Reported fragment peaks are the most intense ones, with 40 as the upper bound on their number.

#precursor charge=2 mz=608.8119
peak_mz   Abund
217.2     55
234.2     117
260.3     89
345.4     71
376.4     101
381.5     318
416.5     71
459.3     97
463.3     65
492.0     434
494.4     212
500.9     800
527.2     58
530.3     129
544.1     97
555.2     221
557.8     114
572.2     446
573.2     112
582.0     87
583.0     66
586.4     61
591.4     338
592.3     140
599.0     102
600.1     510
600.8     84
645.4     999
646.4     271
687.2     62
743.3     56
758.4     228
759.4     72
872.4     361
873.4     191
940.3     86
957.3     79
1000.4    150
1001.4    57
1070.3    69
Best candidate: SEQNIDNGVLK
Certainty: high, 99%
Not ruled out: none found
Modifications: none | Molecular formula: C50H85N15O20 | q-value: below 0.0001 | Protein: Apolipophorins (BEMITA_LOCUS5570, A0A9P0F084) | Protein positions: 217-227 | Order taken from the database: S1-E2, N7-V9, L10-K11
Annotated peaks:
- 217.2: b(2)
- 260.3: y(2)
- 459.3: b(4)
- 500.9: y(9)++
- 530.3: y(5)
- 555.2: b(5)-NH3
- 572.2: b(5)
- 573.2: b(5) 13C
- 600.1: parent-H2O++
- 600.8: parent-NH3++
- 645.4: y(6)
- 646.4: y(6) 13C
- 687.2: b(6)
- 758.4: y(7)
- 759.4: y(7) 13C
- 872.4: y(8)
- 873.4: y(8) 13C
- 940.3: b(9)-NH3
- 957.3: b(9)
- 1000.4: y(9)
- 1001.4: y(9) 13C

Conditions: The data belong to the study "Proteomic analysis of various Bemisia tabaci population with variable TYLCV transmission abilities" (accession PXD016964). The sample derives from Bemisia tabaci. Sample conditions: material: whole adult insects; medium: cotton seedlings. Proteins were cut into peptides with trypsin. The data come from LTQ Orbitrap Velos. Low-resolution MS/MS; allow 0.5 m/z on fragment masses.